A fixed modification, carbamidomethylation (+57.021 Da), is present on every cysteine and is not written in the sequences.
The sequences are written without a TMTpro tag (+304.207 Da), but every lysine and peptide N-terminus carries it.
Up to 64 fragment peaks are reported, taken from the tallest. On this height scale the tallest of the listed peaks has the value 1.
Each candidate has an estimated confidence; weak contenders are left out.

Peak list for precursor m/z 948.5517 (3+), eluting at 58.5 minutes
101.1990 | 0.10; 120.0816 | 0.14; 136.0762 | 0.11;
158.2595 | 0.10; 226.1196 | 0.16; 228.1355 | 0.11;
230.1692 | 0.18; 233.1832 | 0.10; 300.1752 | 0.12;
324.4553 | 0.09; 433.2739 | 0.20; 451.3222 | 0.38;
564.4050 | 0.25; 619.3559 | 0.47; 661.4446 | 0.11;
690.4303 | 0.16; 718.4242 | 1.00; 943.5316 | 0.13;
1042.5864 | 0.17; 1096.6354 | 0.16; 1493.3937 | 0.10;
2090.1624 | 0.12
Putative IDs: {"QWVPQVQQNIDIIGNEILK": 0.90}
Molecular formula: C117[13C]14H213N29[15N]4O36 | Precursor mass error: +4.6 ppm
Labelled peaks:
101.1990 | 0.10 (?); 120.0816 | 0.14 (?); 136.0762 | 0.11 (?);
158.2595 | 0.10 (?); 226.1196 | 0.16 (PQ internal); 228.1355 | 0.11 (QV internal);
230.1692 | 0.18 (?); 233.1832 | 0.10 (?); 300.1752 | 0.12 (?);
324.4553 | 0.09 (?); 433.2739 | 0.20 (b1+); 451.3222 | 0.38 (y1+);
564.4050 | 0.25 (y2+); 619.3559 | 0.47 (b2+); 661.4446 | 0.11 (?);
690.4303 | 0.16 (a3+); 718.4242 | 1.00 (b3+); 943.5316 | 0.13 (b5+);
1042.5864 | 0.17 (b6+); 1096.6354 | 0.16 (?); 1493.3937 | 0.10 (?);
2090.1624 | 0.12 (?)

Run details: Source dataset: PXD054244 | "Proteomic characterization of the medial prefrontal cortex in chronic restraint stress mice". The sample was taken from Mus musculus. Recorded for this sample: material: medial prefrontal cortex. Digestion: trypsin. Instrument for these spectra: Orbitrap Fusion Lumos.